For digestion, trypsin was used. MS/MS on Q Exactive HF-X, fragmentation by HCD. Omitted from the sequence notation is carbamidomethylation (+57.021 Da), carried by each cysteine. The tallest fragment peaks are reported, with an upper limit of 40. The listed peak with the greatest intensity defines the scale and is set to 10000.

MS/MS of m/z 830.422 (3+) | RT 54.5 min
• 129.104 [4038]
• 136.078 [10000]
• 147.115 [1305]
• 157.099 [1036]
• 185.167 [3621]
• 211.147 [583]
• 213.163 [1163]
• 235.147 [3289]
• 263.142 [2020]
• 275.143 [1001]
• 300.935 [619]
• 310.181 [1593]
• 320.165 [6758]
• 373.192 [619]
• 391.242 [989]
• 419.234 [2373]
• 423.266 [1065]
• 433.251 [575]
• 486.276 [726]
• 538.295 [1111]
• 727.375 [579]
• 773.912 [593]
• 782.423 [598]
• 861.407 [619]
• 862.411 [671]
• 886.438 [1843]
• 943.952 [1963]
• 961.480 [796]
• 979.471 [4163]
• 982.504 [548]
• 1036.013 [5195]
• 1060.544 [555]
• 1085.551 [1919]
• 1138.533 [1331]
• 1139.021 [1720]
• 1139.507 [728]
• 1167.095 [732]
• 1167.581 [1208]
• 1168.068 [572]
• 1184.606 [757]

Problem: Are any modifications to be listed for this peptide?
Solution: No modification to report.

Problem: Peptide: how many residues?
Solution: Residues: 23.

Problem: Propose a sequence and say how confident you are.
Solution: GVYVLADSGEGEKTTAEMIDLYK (0.99)

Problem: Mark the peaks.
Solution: [(147.115, "y(1)"), (310.181, "y(2)"), (423.266, "y(3)"), (538.295, "y(4)"), (782.423, "y(6)"), (982.504, "y(8)"), (1184.606, "y(10)"), (886.438, "y(16)(2+)"), (943.952, "y(17)(2+)"), (979.471, "y(18)(2+)"), (1036.013, "y(19)(2+)"), (1085.551, "y(20)(2+)"), (157.099, "b(2)"), (320.165, "b(3)"), (419.234, "b(4)"), (1167.581, "y(10)-NH3"), (129.104, "a(2)"), (391.242, "a(4)"), (185.167, "internal VL-CO"), (213.163, "internal VL"), (235.147, "internal VY-CO"), (263.142, "internal VY"), (136.078, "immonium Y")]

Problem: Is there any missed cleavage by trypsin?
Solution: 1, on the C-terminal side of K13.

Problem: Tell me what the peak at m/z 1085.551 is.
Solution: m/z 1085.551 corresponds to y(20)(2+), i.e. the last 20 residues (VLADSGEGEKTTAEMIDLYK), charge 2+.

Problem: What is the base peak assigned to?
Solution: The annotation at m/z 136.078 is immonium Y, which stands for the immonium ion of tyrosine.

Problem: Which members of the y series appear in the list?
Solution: y1, y2, y3, y4, y6, y8, y10, y16, y17, y18, y19 and y20.